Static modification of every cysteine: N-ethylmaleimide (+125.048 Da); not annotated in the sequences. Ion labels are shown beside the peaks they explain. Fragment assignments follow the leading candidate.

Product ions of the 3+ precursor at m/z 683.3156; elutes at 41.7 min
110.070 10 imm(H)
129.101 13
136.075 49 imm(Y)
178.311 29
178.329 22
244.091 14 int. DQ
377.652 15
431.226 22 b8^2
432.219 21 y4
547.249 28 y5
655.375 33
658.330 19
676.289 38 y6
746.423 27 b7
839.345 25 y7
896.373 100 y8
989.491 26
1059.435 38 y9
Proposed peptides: {"ILHEPGVDQYGYEDAGER": "90%"}
PTMs: none; Chemical formula: C89H130N24O32; Explained intensity: 71%; Bonds covered: 8 of 17; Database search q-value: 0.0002; Residues the ladder does not order: I1-V7, A15-R18

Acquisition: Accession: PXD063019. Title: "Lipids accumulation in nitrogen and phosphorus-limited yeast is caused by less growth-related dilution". Species listed for the study: Yarrowia lipolytica and Rhodotorula toruloides. The digesting enzyme was trypsin. The fragments were produced by HCD.